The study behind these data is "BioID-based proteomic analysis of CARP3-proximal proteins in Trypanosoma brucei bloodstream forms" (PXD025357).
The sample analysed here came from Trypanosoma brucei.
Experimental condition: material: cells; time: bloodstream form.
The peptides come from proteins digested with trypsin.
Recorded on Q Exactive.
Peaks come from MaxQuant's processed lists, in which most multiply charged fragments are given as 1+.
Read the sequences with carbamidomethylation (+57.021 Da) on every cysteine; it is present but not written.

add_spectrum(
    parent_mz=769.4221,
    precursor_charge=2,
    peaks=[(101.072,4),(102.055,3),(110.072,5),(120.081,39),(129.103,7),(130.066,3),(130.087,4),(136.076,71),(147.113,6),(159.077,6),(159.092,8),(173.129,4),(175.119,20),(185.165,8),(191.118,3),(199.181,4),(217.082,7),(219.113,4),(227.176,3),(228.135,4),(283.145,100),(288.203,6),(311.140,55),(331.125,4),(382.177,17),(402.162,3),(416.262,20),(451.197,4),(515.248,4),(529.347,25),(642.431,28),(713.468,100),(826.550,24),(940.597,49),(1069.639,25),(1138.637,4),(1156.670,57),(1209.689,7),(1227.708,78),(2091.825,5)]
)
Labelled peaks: 101.072 = immonium Q | 102.055 = immonium E | 120.081 = immonium F | 136.076 = immonium Y | 159.077 = AS internal | 175.119 = y(1)+ | 191.118 = FA-CO internal | 199.181 = LL-CO internal | 217.082 = SE internal | 219.113 = FA internal | 227.176 = LL internal | 228.135 = NI internal | 283.145 = a(2)+ | 288.203 = y(2)+ | 311.140 = b(2)+ | 331.125 = SEN internal | 382.177 = b(3)+ | 402.162 = ASEN internal | 416.262 = y(3)+ | 451.197 = b(4)-H2O+ | 529.347 = y(4)+ | 642.431 = y(5)+ | 713.468 = y(6)+ | 826.550 = y(7)+ | 940.597 = y(8)+ | 1069.639 = y(9)+ | 1156.670 = y(10)+ | 1209.689 = y(11)-H2O+ | 1227.708 = y(11)+
Peptide matches:
1) YFASENIALLQIR [99%]
PTMs: none
Elemental formula: C71H112N18O20
Precursor mass error: -0.2 ppm
Share of listed intensity explained: 93%
Cleavages seen: 11 of 12
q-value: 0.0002
Observed mass: 1536.830 Da
Order taken from the database: Y1-F2